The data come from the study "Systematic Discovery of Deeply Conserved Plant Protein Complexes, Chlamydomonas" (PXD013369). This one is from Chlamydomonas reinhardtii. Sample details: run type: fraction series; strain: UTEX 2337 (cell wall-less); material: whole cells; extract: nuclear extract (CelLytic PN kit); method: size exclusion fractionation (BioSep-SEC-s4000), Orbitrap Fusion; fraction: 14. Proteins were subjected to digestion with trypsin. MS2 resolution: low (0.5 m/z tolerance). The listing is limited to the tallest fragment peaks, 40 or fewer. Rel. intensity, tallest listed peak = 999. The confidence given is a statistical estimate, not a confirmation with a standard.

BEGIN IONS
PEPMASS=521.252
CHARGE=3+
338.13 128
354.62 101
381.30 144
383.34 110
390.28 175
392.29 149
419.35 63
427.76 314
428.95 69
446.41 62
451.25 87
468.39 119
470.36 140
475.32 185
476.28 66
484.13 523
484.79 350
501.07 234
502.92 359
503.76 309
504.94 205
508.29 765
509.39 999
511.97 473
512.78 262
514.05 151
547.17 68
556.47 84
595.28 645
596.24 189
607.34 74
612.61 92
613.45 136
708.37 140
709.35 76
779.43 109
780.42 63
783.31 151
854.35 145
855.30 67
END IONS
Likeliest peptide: EHNMDGVALSGLYR (near certain, 99%)
Chemical formula: C66H104N20O22S; Matched intensity: 52%; Cleavages seen: 7 of 13
Explained peaks: y2+ 338.13; y7-H2O++ or b3+ 381.30; b7-H2O++ 383.34; y7++ 390.28; b7++ 392.29; b8++ 427.76; y3+ 451.25; y9++ 468.39; b9-H2O++ 475.32; b9++ 484.13; y4+ 508.29; b11-H2O++ 547.17; b11++ 556.47; y5+ 595.28; y5+ isotope 596.24; y6+ 708.37; y6+ isotope 709.35; y7+ 779.43; y7+ isotope 780.42; b7+ 783.31; b8+ 854.35; b8+ isotope 855.30